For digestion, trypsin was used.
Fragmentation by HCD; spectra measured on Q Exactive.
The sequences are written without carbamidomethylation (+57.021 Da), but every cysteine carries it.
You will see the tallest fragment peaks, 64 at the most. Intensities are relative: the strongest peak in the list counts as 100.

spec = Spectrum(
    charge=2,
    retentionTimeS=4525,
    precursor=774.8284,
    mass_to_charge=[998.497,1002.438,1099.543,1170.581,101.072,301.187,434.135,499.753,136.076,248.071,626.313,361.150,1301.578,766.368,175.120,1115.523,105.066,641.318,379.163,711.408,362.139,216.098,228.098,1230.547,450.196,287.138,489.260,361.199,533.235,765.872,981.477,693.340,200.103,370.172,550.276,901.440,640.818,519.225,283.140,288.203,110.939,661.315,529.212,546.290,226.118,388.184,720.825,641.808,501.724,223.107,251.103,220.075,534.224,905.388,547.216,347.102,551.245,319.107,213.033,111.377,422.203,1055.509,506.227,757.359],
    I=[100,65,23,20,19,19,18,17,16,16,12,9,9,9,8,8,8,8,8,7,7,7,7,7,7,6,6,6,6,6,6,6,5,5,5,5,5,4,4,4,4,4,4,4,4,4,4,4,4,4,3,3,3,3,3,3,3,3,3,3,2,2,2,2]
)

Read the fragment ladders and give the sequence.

Precursor record: m/z 774.8284 | charge 2+ | neutral mass 1547.642 Da.

y series (read from the C-terminus; start 19.018, water plus a proton):
y1 175.120: +156.102 = R
y2 288.203: +113.083 = L/I
y4 546.290: +258.087 = a gap consistent with E + E
y5 661.315: +115.025 = D
y7 905.388: +244.073 = tentatively D + E, or M(+15.99) + P, order unknown
y8 1002.438: +97.050 = P
y9 1115.523: +113.085 = L/I
y10 1230.547: +115.024 = D
y11 1301.578: +71.031 = A
Step from the final y ion to the whole peptide (MH+): 247.07 = tentatively C(+57.02) + S, order unknown

From a start of one proton (1.007), the b ions read from the N-terminal end:
b2 248.071: +247.064 = tentatively C(+57.02) + S, order unknown
b3 319.107: +71.036 = A
b4 434.135: +115.028 = D
b5 547.216: +113.081 = L/I

From these steps alone: {247.064}ADLP{244.073}D{258.087}LR. Read L as L or I.

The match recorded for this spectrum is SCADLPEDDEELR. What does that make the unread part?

Gap 247.064 -> SC(cam) (247.063)
Gap 244.073 -> ED (244.070)
Gap 258.087 -> EE (258.085)
Its calculated mass is 1547.641 Da, and the precursor gives 1547.642.

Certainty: confident, 99%
What each peak is: 175.120 -> y1, 220.075 -> a2, 248.071 -> b2, 288.203 -> y2, 319.107 -> b3, 347.102 -> internal-CAD, 434.135 -> b4, 501.724 -> y8^2, 519.225 -> a5, 529.212 -> b5-H2O, 546.290 -> y4, 547.216 -> b5, 661.315 -> y5, 905.388 -> y7, 1002.438 -> y8, 1115.523 -> y9, 1230.547 -> y10, 1301.578 -> y11
Likely also present: YSQATPQFHQWR/2 at m/z 774.87, with 251.103 -> b2, 361.199 -> y2, 379.163 -> b3, 450.196 -> b4, 489.260 -> y3, 551.245 -> b5, 626.313 -> y4, 901.440 -> y6, 998.497 -> y7, 1099.543 -> y8, 1170.581 -> y9